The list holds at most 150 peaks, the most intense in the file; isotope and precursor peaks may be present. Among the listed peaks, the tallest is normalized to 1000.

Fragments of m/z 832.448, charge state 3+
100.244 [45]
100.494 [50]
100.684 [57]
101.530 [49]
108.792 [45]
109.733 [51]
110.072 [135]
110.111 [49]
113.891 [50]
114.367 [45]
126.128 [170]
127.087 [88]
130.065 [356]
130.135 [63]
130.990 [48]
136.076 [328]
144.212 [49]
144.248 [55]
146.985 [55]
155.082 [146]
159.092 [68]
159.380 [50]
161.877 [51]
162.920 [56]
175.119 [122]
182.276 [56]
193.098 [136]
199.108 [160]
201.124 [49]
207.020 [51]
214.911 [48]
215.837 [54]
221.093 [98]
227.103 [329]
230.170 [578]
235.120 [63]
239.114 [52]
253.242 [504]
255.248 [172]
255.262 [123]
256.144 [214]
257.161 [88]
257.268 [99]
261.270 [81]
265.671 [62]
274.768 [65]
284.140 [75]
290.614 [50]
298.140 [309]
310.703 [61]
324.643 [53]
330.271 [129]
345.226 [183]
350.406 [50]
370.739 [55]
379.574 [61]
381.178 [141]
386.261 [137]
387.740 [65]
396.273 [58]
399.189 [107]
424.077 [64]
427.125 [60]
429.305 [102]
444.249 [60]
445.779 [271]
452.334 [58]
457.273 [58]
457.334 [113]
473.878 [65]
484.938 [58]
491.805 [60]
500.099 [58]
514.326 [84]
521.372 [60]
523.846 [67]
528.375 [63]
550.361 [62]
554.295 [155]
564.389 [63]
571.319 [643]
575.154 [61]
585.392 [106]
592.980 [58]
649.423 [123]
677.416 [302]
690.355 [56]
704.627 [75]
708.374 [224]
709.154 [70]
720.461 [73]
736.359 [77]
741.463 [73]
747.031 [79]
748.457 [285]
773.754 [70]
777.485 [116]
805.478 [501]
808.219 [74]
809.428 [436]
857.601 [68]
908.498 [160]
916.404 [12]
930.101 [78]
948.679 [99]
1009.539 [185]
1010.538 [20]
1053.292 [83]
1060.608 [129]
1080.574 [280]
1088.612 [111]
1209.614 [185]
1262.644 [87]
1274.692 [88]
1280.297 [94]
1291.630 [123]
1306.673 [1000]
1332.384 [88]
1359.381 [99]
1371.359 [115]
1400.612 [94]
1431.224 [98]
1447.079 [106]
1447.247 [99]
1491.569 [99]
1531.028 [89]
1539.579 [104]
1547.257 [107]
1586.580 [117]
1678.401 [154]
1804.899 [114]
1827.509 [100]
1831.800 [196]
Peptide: GYVK[+229.1629]AGPWTPEATVTHPEAVR
Estimated confidence: confident
Modified residues: a TMT 6/10/11-plex tag on K4
Formula: C111[13C]4H176N29[15N]O32
Calculated mass: 2494.3171 Da
Matched intensity: 44%
Cleavages seen: 15 of 20
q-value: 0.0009
Measured neutral mass: 2494.322 Da
What each peak is: immonium H = 110.07; reporter = 126.13; reporter = 130.14; immonium Y = 136.08; immonium W = 159.09; y1 = 175.12; a2 = 193.10; b2 = 221.09; cleaved tag = 230.17; y2-NH3 = 257.16; internal-PEA = 298.14; y3 = 345.23; internal-TPEA = 399.19; internal-VK[+229.1629]A = 528.38; y5-NH3 = 554.30; y5 = 571.32; internal-VK[+229.1629]AG = 585.39; a4 = 649.42; b4 = 677.42; y6 = 708.37; a5 = 720.46; b5 = 748.46; a6 = 777.49; b6 = 805.48; y7 = 809.43; y8 = 908.50; y9 = 1009.54; y9 isotope = 1010.54; y10 = 1080.57; b8 = 1088.61; y11 = 1209.61; y12 = 1306.67

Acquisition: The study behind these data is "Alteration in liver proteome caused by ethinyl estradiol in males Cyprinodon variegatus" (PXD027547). organism=Cyprinodon variegatus. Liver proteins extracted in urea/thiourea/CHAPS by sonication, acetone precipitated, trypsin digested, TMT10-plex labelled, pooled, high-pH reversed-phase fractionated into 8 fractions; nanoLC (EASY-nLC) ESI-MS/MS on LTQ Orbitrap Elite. Recorded for this sample: run type: fraction series; material: liver; sex: male; TMT mix: 5 ethinyl estradiol 100 ng/L pools and 5 solvent control (DMSO) pools; time: 7 days exposure. The peptides come from proteins digested with trypsin. The instrument in this experiment was LTQ Orbitrap Elite.